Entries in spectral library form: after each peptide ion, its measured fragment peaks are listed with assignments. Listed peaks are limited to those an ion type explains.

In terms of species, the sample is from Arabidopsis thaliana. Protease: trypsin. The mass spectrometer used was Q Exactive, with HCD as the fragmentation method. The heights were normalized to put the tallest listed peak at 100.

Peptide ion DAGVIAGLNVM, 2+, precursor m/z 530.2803
(104.053 : 20)[immonium M] (143.118 : 8)[int. GL-CO]
(150.059 : 79)[y1] (159.077 : 36)[a2]
(171.113 : 7)[int. GL] (185.129 : 6)[int. IA]
(186.124 : 28)[int. NV-CO] (187.072 : 42)[b2]
(214.119 : 18)[int. NV] (228.135 : 20)[int. LN]
(242.150 : 17)[int. IAG] (244.093 : 100)[b3]
(249.127 : 17)[y2] (270.182 : 4)[int. GVI]
(285.156 : 24)[int. GLN] (315.167 : 45)[a4]
(325.152 : 6)[b4-H2O] (327.202 : 4)[int. LNV]
(341.218 : 8)[int. AGVI] (343.161 : 59)[b4]
(356.191 : 19)[int. AGLN] (384.224 : 14)[int. GLNV]
(438.235 : 12)[b5-H2O] (456.248 : 16)[b5]
(516.251 : 4)[y5-NH3] (527.283 : 8)[b6]
(556.309 : 6)[a7] (566.294 : 8)[b7-H2O]
(584.305 : 25)[b7] (587.288 : 5)[y6-NH3]
(669.394 : 4)[a8] (697.391 : 8)[b8]
Reliability: confident, 99%